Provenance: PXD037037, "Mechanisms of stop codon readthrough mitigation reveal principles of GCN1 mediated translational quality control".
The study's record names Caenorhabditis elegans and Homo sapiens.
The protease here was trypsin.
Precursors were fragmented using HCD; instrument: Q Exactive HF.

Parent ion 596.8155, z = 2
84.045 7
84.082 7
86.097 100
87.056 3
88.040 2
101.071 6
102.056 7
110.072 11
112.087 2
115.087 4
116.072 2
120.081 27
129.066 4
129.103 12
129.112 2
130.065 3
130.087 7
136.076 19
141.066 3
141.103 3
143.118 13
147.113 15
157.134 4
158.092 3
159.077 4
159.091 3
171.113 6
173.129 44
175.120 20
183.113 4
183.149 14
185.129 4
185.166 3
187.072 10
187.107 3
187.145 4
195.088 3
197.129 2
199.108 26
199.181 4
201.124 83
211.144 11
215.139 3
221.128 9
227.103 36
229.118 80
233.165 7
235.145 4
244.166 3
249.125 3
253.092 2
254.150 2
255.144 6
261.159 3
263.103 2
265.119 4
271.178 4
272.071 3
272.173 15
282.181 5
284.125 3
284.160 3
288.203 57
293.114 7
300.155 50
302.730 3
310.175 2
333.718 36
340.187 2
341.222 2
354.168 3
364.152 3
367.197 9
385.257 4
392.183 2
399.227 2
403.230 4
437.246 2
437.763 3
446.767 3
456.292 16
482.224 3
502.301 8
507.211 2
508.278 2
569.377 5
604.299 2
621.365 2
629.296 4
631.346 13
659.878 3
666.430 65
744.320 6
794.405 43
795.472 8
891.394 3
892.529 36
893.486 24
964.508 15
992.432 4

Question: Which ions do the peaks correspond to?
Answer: 86.097 (imm. L/I), 201.124 (a2), 229.118 (b2), 288.203 (y2), 300.155 (b3), 794.405 (y6), 893.486 (y7), 175.120 (y1), 136.076 (imm. Y), 964.508 (y8), 631.346 (y5), 143.118 (internal AV-CO), 502.301 (y4), 102.056 (imm. E), 84.045 (imm. E-H2O), 293.114 (internal YE), 171.113 (internal AV), 157.134 (internal LA-CO), 403.230 (y3), 185.129 (internal LA), 271.178 (y2-NH3), 265.119 (internal YE-CO), 158.092 (y1-NH3), 129.112 (imm. R), 88.040 (a1), 112.087 (imm. R-NH3), 392.183 (internal VYE), 399.227 (b4), 507.211 (internal YEVD)

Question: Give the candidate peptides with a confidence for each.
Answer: DLAVYEVDLR
Confidence in the match: 0.99